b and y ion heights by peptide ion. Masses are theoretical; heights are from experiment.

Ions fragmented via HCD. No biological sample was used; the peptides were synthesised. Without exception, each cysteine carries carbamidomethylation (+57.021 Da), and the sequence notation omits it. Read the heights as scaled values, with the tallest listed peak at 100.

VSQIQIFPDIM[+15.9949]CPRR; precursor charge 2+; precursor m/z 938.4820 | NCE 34
-----
175.119[88.7] y_1+
187.108[8.2] b_2+
315.166[100.0] b_3+
428.250[64.9] b_4+
556.309[64.9] b_5+
588.303[7.2] y_4+
604.289[9.3] y_9++
669.393[40.2] b_6+
781.403[7.2] y_12++
816.461[26.8] b_7+
848.423[42.3] y_6+
1028.541[6.2] b_9+
1060.503[14.4] y_8+
1207.571[13.4] y_9+
-----

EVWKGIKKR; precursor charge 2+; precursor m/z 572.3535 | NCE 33
-----
175.119[49.0] y_1+
229.118[12.0] b_2+
303.214[6.0] y_2+
365.258[13.0] y_6++
415.198[4.0] b_3+
431.309[11.0] y_3+
458.298[58.0] y_7++
507.832[14.0] y_8++
544.393[7.0] y_4+
600.314[3.0] b_5+
601.414[100.0] y_5+
729.509[43.0] y_6+
915.589[37.0] y_7+
969.588[5.0] b_8+
-----

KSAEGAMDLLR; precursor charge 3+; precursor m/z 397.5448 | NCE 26
-----
175.119[13.0] y_1+
201.147[2.0] y_3++
237.121[1.0] b_5++
287.171[2.0] b_3+
288.203[27.0] y_2+
324.181[8.0] y_5++
401.287[39.0] y_3+
416.214[2.0] b_4+
473.235[26.0] b_5+
516.314[100.0] y_4+
544.273[67.0] b_6+
647.354[31.0] y_5+
675.313[6.0] b_7+
790.340[9.0] b_8+
-----

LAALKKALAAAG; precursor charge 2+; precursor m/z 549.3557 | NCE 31
-----
147.076[36.0] y_2+
185.128[100.0] b_2+
218.114[13.0] y_3+
256.166[66.0] b_3+
289.151[9.0] y_4+
369.250[8.0] b_4+
421.777[6.0] y_9++
440.803[11.0] b_9++
457.295[45.0] y_10++
476.321[23.0] b_10++
492.814[32.0] y_11++
511.840[27.0] b_11++
601.367[12.0] y_7+
625.440[9.0] b_6+
696.477[38.0] b_7+
729.462[24.0] y_8+
809.561[12.0] b_8+
842.546[12.0] y_9+
880.598[21.0] b_9+
913.583[21.0] y_10+
951.635[11.0] b_10+
-----

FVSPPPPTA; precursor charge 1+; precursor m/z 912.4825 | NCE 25
-----
288.155[1.0] y_3+
385.208[12.0] y_4+
431.229[2.0] b_4+
482.261[34.0] y_5+
528.282[5.0] b_5+
579.314[100.0] y_6+
625.334[2.0] b_6+
666.346[23.0] y_7+
823.435[1.0] b_8+
-----

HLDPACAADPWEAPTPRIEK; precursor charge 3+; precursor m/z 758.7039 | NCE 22
-----
147.113[7.0] y_1+
251.150[35.0] b_2+
366.177[28.0] b_3+
420.751[16.0] y_7++
456.269[13.0] y_8++
524.729[13.0] b_10++
534.267[4.0] b_5+
617.769[5.0] b_11++
642.393[5.0] y_5+
662.356[100.0] y_11++
682.290[19.0] b_12++
694.298[7.0] b_6+
717.809[14.0] b_13++
755.388[4.0] y_13++
836.372[6.0] b_8+
840.494[48.0] y_7+
911.531[17.0] y_8+
951.399[66.0] b_9+
954.967[38.0] y_17++
999.978[6.0] b_18++
1012.481[43.0] y_18++
1040.573[8.0] y_9+
1048.452[4.0] b_10+
1069.023[7.0] y_19++
1234.531[5.0] b_11+
1323.706[8.0] y_11+
1363.574[5.0] b_12+
1434.611[4.0] b_13+
-----

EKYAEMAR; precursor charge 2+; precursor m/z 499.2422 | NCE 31
-----
175.119[13.0] y_1+
246.156[5.0] y_2+
258.145[4.0] b_2+
377.197[16.0] y_3+
421.208[8.0] b_3+
434.721[10.0] y_7++
506.239[24.0] y_4+
577.276[53.0] y_5+
740.340[100.0] y_6+
-----

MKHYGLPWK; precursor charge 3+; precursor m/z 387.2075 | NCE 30
-----
147.113[35.0] y_1+
199.104[2.0] b_3++
215.626[40.0] y_3++
260.143[8.0] b_2+
309.147[3.0] b_5++
333.192[48.0] y_2+
365.689[9.0] b_6++
397.202[8.0] b_3+
414.215[2.0] b_7++
430.245[100.0] y_3+
450.740[21.0] y_7++
514.787[9.0] y_8++
543.329[4.0] y_4+
600.350[24.0] y_5+
617.286[10.0] b_5+
730.370[10.0] b_6+
763.414[20.0] y_6+
900.473[10.0] y_7+
-----